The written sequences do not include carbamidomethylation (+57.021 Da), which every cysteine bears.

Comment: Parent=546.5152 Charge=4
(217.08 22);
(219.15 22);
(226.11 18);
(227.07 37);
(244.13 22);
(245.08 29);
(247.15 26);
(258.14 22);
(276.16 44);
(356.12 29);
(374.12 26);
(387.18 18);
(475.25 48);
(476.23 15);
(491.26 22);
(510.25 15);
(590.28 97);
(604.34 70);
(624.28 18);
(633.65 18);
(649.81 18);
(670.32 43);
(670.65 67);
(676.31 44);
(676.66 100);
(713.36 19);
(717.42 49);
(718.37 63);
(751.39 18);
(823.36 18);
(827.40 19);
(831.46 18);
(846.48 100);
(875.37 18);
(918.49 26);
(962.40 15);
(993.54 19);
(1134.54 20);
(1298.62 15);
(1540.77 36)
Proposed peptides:
#1 GVEDELDKYSESLKDAQEK	0.99
Modified residues: none
Molecular formula: C92H147N23O38
Monoisotopic mass: 2182.0277 Da
Explained intensity: 35%
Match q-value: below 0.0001
Ions assigned: 258.14 a3; 276.16 y2; 387.18 y3-NH3; 475.25 y4; 590.28 y5; 624.28 b11-H2O²⁺; 676.31 y17³⁺; 713.36 y12²⁺; 718.37 y6; 831.46 y7; 918.49 y8; 1134.54 y10; 1540.77 y13

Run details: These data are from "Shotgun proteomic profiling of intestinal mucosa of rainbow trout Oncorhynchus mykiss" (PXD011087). The sample was obtained from Oncorhynchus mykiss. Sample conditions: material: posterior intestinal mucosa; treatment: Yersinia ruckeri biotype 1 (CSF007-82) bath exposure; time: 3 days post exposure; extract: FASP tryptic digest. Cleaved with trypsin. Acquired on TripleTOF 5600.